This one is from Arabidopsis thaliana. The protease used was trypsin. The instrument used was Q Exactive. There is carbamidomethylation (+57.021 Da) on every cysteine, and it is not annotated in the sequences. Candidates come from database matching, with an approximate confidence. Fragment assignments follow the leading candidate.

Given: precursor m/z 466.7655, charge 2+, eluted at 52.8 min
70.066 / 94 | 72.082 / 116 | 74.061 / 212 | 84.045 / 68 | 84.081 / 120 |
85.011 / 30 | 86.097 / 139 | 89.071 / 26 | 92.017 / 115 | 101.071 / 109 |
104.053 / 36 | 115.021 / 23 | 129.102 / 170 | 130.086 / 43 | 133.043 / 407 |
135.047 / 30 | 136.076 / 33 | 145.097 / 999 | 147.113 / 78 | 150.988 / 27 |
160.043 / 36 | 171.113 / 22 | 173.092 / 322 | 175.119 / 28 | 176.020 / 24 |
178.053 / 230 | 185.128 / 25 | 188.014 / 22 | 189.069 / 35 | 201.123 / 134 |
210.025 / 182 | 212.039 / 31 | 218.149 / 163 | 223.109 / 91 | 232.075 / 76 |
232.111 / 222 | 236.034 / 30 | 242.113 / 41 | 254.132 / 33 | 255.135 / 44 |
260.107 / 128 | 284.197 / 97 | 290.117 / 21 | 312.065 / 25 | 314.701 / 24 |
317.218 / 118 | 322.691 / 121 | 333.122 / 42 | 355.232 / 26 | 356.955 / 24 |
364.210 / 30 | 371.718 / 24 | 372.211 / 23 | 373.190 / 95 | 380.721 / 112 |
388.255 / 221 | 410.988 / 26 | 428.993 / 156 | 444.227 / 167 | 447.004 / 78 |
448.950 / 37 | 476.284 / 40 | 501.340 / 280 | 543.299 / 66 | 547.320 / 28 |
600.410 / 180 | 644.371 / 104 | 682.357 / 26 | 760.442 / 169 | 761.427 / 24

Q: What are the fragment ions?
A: y1 (147.113); y2 (218.149); y3 (317.218); y4 (388.255); y5 (501.340); y6 (600.410); y7 (760.442); y7(2+) (380.721); b2 (173.092); b3 (333.122); y1-H2O (129.102); y1-NH3 (130.086); y2-NH3 (201.123); y7-NH3(2+) (372.211); a1 (74.061); a2 (145.097); internal AV (171.113); internal IA (185.128); internal AC (232.075); internal CV-CO (232.111); internal CV (260.107); internal VIA (284.197); internal IAVA (355.232); internal CVI (373.190); internal ACVI (444.227); Imm-V (72.082); Imm-K-NH3 (84.081); Imm-L/I (86.097); Imm-C(cam) (133.043)

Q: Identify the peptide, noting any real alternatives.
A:
* TACVIAVAK | confident

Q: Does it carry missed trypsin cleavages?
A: None.

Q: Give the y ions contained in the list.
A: y1, y2, y3, y4, y5, y6 and y7.